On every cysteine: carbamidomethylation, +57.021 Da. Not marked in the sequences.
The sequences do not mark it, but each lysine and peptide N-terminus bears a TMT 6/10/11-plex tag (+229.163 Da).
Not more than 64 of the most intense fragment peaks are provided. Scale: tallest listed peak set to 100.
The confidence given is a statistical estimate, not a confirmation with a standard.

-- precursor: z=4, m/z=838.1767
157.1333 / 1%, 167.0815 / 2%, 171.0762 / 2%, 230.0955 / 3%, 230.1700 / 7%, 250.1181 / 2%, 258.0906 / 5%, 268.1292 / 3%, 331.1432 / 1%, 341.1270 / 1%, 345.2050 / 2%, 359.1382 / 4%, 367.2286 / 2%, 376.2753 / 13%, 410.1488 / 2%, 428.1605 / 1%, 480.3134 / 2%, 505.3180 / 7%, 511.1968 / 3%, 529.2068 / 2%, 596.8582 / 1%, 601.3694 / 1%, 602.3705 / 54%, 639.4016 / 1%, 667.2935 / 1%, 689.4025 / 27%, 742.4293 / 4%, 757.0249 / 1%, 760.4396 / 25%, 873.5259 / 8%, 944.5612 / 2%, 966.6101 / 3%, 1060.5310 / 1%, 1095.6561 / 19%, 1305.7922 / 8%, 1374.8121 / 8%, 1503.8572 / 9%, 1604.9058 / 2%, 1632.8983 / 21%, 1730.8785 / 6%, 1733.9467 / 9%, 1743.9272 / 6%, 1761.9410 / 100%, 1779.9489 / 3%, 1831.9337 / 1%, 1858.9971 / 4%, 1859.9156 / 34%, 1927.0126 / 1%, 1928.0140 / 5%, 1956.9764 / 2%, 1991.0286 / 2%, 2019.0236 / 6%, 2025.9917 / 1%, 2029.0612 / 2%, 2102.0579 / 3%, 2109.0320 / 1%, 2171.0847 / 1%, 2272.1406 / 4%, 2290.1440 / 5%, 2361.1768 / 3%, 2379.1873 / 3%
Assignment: HIKEEPLS[Phospho]EEEPCTSTAIASPEK [0.99]
Elemental formula: C133[13C]12H237N31[15N]3O51PS
Explained intensity: 84%
Bonds covered: 16 of 22
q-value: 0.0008
Source protein: Nucleolar protein 58 (NOP58, Q9Y2X3)
Order not fixed by the main ion series: K3-E4, S8-E10, C13-T16
Peak annotations: [(230.0955, "internal PC-CO"), (230.1700, "tag ion"), (258.0906, "internal PC"), (341.1270, "internal PCT-H2O"), (345.2050, "y4²⁺"), (359.1382, "internal PCT"), (367.2286, "b1"), (376.2753, "y1"), (480.3134, "b2"), (505.3180, "y2"), (596.8582, "b6²⁺"), (602.3705, "y3"), (689.4025, "y4"), (742.4293, "y5-H2O"), (760.4396, "y5"), (873.5259, "y6"), (944.5612, "y7"), (966.6101, "b4"), (1060.5310, "b14-H3PO4²⁺"), (1095.6561, "b5"), (1305.7922, "b7"), (1374.8121, "b8-H3PO4"), (1503.8572, "b9-H3PO4"), (1632.8983, "b10-H3PO4"), (1730.8785, "b10"), (1761.9410, "b11-H3PO4"), (1831.9337, "a11"), (1858.9971, "b12-H3PO4"), (1859.9156, "b11"), (1956.9764, "b12"), (2019.0236, "b13-H3PO4"), (2379.1873, "b17-H3PO4")]

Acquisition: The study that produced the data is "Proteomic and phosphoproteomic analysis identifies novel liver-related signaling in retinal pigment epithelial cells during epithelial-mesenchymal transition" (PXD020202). Sample species: Homo sapiens. Sample details: strain: hiPSC-derived retinal pigment epithelium (from IMR-90 fibroblast iPSCs); material: cells. Proteins were digested with trypsin. Analysis was carried out on Q Exactive. These are deconvoluted peaks, so an ion of higher charge, the precursor included, can appear at its 1+ m/z.